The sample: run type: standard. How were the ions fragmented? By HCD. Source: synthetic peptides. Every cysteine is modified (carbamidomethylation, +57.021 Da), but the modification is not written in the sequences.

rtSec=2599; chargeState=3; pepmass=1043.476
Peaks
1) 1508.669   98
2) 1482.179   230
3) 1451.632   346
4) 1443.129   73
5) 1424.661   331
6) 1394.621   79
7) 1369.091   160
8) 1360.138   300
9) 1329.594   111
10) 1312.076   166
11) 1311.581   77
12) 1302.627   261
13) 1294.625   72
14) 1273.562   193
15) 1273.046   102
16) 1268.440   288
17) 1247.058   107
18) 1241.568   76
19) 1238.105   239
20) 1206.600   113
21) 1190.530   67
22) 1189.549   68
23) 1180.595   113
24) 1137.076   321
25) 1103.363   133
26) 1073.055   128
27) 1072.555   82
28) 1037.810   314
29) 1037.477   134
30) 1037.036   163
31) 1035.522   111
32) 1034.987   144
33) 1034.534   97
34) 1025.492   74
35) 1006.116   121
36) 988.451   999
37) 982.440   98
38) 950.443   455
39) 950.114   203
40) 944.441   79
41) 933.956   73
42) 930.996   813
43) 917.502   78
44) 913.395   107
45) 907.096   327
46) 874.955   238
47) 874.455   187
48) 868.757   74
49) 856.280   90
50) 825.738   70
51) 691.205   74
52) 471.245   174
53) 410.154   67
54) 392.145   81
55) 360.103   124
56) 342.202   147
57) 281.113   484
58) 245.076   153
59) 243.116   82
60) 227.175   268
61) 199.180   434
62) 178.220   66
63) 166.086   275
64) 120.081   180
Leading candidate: ILDEIEEHNIKIYHLPDAESDEDEDF
Posterior probability: 0.99
Mods: none; Formula: C137H202N32O52; Monoisotopic mass: 3127.4146 Da; Bonds covered: 16 of 25; Measured neutral mass: 3127.406 Da; Order taken from the database: E6-I10, K11-H14, P16-D17
Peak annotations: 931.00 (b_15^2), 281.11 (y_2), 199.18 (a_2), 1451.63 (y_24^2), 1424.66 (b_24^2), 1137.08 (b_19^2), 1037.81 (precursor-17^3), 1360.14 (b_23^2), 1268.44 (y_11), 166.09 (y_1), 227.18 (b_2), 1302.63 (b_22^2), 1238.11 (b_21^2), 874.96 (b_14^2 iso1), 1482.18 (b_25^2), 874.46 (b_14^2), 120.08 (imm. F), 471.25 (b_4), 1037.04 (b_17^2), 245.08 (internal-DE), 342.20 (b_3), 1037.48 (precursor-18^3), 1073.06 (b_18^2 iso1), 360.10 (internal-DED), 1180.60 (b_20^2), 1206.60 (b_10), 1329.59 (y_22^2), 1273.05 (y_21^2), 856.28 (y_7), 1072.56 (b_18^2), 392.15 (y_3-18), 1443.13 (y_24-17^2), 410.15 (y_3)